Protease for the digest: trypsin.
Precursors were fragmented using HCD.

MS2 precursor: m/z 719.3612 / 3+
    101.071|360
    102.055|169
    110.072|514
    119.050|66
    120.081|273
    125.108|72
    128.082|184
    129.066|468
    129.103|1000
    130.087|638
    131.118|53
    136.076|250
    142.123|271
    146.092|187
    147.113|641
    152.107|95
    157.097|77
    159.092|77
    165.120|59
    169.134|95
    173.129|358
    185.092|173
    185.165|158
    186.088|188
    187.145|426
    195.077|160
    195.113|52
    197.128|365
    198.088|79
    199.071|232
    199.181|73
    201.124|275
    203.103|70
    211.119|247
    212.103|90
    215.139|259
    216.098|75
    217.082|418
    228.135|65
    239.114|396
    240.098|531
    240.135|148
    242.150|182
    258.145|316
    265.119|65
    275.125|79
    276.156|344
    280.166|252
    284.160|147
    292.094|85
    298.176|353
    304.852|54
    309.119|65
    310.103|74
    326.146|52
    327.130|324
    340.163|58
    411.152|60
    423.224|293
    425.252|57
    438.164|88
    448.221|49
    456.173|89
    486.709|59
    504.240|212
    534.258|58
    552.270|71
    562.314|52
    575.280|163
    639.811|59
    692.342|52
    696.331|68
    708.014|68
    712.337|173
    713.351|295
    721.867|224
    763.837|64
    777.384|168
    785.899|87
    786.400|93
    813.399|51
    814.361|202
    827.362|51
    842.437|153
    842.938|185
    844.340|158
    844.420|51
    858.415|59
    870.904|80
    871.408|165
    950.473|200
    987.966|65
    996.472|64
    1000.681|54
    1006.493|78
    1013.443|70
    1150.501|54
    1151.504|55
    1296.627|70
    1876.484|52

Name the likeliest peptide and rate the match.
QQSELQSQVRYKEEFEK
Confidence: very strong

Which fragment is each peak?
147.113 y1; 276.156 y2; 423.224 y3; 552.270 y4; 721.867 y11 2+; 785.899 y12 2+; 842.437 y13 2+; 950.473 y15 2+; 129.103 y1-H2O; 130.087 y1-NH3; 258.145 y2-H2O; 534.258 y4-H2O; 777.384 y12-NH3 2+; 239.114 b2-H2O; 240.098 b2-NH3; 326.146 b3-H2O; 327.130 b3-NH3; 456.173 b4-NH3; 696.331 b6-H2O; 858.415 b14-H2O 2+; 996.472 b16-H2O 2+; 101.071 a1; 713.351 p-H2O 3+; 102.055 immonium E; 120.081 immonium F; 136.076 immonium Y; 786.400 y12 2+ M+1; 842.938 y13 2+ M+1

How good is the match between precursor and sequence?
The theoretical value, m/z 719.3588, yields a relative error of +3.3 ppm.

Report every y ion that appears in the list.
y1, y2, y3, y4, y11, y12, y13 and y15.

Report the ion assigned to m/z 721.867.
The ion at m/z 721.867 is y11 2+, corresponding to the last 11 residues (SQVRYKEEFEK), charge 2+.

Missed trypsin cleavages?
Cleavage did not occur after R10 and K12; the total is 2.